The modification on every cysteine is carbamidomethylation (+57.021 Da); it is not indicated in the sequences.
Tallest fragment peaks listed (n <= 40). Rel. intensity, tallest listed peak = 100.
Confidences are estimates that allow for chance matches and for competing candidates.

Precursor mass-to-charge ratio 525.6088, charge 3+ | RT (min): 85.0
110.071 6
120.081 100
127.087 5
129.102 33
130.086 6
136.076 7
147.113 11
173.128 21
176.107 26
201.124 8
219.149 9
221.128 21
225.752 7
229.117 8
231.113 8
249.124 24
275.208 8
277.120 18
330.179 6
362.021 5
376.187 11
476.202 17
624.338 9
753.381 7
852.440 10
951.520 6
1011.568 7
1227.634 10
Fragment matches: 120.081: immonium F, 129.102: y1-H2O, 130.086: y1-NH3, 147.113: y1, 173.128: internal TV-CO, 201.124: internal TV, 221.128: a2, 229.117: internal EV, 231.113: b2-H2O, 249.124: b2, 275.208: y2, 277.120: internal FE, 330.179: b3-H2O, 376.187: internal VFE, 624.338: y5, 753.381: y6, 852.440: y7, 951.520: y8, 1227.634: y10
Call: FTVFEVVEFSDKK
Confidence in the match: 99%
Elemental formula: C75H111N15O22
Theoretical neutral mass: 1573.8028 Da
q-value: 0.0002
Protein match: Leucine-rich repeat-containing N-terminal plant-type domain-containing protein (LOC101267314, A0A3Q7GLS4)
Location: 288-300
Measured neutral mass: 1573.805 Da
Order taken from the database: F1-T2, F4-E5, F9-D11

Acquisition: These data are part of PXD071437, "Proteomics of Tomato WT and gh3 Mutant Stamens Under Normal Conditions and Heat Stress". Sample species: Solanum lycopersicum. The sample was digested using trypsin. The data come from Q Exactive.